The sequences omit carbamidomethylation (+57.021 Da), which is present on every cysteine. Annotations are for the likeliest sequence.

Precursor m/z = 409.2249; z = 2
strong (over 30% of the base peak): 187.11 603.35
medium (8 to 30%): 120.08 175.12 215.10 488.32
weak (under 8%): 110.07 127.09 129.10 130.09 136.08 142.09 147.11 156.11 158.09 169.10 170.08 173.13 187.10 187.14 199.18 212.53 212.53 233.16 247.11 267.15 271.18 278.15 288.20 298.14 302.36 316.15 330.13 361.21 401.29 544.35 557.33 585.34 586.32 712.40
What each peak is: y1 +R 175.12; y2 +I 288.20; y3 +I 401.29; y4 +S 488.32; y5 +D 603.35; b2 +DV 215.10; b3 +D 330.13; y1-NH3 158.09; y2-NH3 271.18; y5-H2O 585.34; y5-NH3 586.32; a2 187.11; internal DSI-H2O 298.14; internal DSI 316.15
Top hit: DVDSIIR, 0.99
Modified residues: none
Formula: C34H60N10O13
Calculated monoisotopic mass: 816.4341 Da
Mass error: +1.4 ppm
Precursor neutral mass: 816.435 Da
Order taken from the database: D1-V2

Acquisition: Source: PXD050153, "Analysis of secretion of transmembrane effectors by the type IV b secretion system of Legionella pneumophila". Origin (species): Legionella pneumophila. The digest was prepared with trypsin. Precursors were fragmented using HCD; instrument: Q Exactive.